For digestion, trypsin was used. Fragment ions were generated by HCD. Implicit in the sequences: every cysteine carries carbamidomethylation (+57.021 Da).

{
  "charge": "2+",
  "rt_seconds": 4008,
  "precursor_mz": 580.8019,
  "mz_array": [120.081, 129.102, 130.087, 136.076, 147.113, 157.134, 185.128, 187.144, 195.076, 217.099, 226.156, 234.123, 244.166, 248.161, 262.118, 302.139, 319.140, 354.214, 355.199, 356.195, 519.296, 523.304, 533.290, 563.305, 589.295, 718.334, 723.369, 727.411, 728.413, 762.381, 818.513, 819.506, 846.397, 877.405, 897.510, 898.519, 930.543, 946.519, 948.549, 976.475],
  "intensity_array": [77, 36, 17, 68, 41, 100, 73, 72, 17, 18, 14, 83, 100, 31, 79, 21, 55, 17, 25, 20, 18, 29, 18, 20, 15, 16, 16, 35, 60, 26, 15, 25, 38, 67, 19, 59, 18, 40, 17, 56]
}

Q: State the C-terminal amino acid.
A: Lysine, i.e. K.

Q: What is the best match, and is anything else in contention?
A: ALVDNEFQPK (confident)

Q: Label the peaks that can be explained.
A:
* 147.113 = y1
* 244.166 = y2
* 519.296 = y4
* 762.381 = y6
* 877.405 = y7
* 976.475 = y8
* 185.128 = b2
* 129.102 = y1-H2O
* 130.087 = y1-NH3
* 226.156 = y2-H2O
* 354.214 = y3-H2O
* 355.199 = y3-NH3
* 157.134 = a2
* 120.081 = immonium F

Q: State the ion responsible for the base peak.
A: The peak at m/z 157.134 comes from a2, that is, the first 2 residues (AL), charge 1+, minus CO.

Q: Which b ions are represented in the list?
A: b2.

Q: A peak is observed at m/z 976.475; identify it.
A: Ion y8 is the peak at m/z 976.475: the last 8 residues (VDNEFQPK), charge 1+.

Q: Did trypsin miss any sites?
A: The peptide contains none.